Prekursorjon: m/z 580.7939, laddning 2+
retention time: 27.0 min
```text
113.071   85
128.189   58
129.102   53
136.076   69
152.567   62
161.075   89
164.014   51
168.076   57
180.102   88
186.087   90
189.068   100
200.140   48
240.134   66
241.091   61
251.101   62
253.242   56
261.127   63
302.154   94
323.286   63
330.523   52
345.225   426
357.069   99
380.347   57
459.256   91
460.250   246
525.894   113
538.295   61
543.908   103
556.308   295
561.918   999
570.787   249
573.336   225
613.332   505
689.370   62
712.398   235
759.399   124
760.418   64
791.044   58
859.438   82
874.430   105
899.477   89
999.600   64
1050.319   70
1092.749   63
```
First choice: GMLM(ox)VGPPGTGK
Estimated probability: 0.99
Formula: C49H85N13O15S2; Precursor error: +0.3 ppm; Share of listed intensity explained: 27%; Cleavages seen: 6 of 11; Species: Clostridioides difficile
Assigned peaks:
```text
113.071   85 unknown
128.189   58 unknown
129.102   53 y1-H2O
136.076   69 unknown
152.567   62 unknown
161.075   89 a2
164.014   51 unknown
168.076   57 unknown
180.102   88 unknown
186.087   90 unknown
189.068   100 b2
200.140   48 unknown
240.134   66 unknown
241.091   61 unknown
251.101   62 unknown
253.242   56 unknown
261.127   63 unknown
302.154   94 b3
323.286   63 unknown
330.523   52 unknown
345.225   426 unknown
357.069   99 unknown
380.347   57 unknown
459.256   91 y5
460.250   246 unknown
525.894   113 unknown
538.295   61 y6-H2O
543.908   103 unknown
556.308   295 y6
561.918   999 unknown
570.787   249 unknown
573.336   225 unknown
613.332   505 y7
689.370   62 unknown
712.398   235 y8
759.399   124 unknown
760.418   64 unknown
791.044   58 unknown
859.438   82 y9
874.430   105 unknown
899.477   89 unknown
999.600   64 unknown
1050.319   70 unknown
1092.749   63 unknown
```

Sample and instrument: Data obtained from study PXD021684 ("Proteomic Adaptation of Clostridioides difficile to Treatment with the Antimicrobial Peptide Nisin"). The sample originates from Clostridioides difficile 630. Recorded for this sample: strain: 630Δerm; genotype: wild type; material: cells; medium: brain heart infusion; treatment: none (control, before nisin); time: 0 min; extract: membrane fraction; method: Q Exactive, top10 DDA. The digesting enzyme was trypsin. Fragmentation | HCD.